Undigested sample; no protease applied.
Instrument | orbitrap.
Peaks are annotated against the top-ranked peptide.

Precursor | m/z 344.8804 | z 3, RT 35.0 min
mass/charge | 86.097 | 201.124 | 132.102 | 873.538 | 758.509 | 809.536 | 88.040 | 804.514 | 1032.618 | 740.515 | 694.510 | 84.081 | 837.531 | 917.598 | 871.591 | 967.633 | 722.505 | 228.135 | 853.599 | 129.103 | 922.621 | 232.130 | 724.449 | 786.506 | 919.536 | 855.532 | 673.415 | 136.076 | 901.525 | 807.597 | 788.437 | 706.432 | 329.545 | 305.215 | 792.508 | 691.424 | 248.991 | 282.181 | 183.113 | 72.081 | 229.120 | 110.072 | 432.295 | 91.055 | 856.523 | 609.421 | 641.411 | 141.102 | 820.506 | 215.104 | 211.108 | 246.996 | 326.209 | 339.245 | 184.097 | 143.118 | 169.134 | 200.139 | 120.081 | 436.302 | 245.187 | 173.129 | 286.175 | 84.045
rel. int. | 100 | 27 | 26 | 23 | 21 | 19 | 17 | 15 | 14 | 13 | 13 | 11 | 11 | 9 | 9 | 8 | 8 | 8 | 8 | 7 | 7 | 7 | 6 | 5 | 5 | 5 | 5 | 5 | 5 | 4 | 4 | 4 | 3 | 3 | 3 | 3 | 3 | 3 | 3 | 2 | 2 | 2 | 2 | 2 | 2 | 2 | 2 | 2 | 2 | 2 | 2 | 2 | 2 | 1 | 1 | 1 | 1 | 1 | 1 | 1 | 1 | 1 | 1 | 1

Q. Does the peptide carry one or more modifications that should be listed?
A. Yes, namely oxidation on M6.

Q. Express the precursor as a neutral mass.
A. Mass (neutral) 1031.619 Da, computed as (m/z − 1.00728) × 3.

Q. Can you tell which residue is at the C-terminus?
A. The residue is leucine or isoleucine (L/I).

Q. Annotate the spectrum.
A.
mz,ion
84.081,imm. K-NH3
86.097,imm. L/I
88.040,a1
132.102,y1
201.124,a2
211.108,b2-H2O
229.120,b2
245.187,y2
641.411,b5
724.449,b6-CH4SO
740.515,y6-CH4SO
804.514,y6
837.531,b7-CH4SO
853.599,y7-CH4SO
873.538,a7
901.525,b7
917.598,y7

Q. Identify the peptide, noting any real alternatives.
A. DLKRKM[Oxidation]IL 99%

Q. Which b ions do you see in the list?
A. b2, b5 and b7.

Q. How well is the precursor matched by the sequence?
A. Calculation gives m/z 344.8793, hence an error of +3.1 ppm.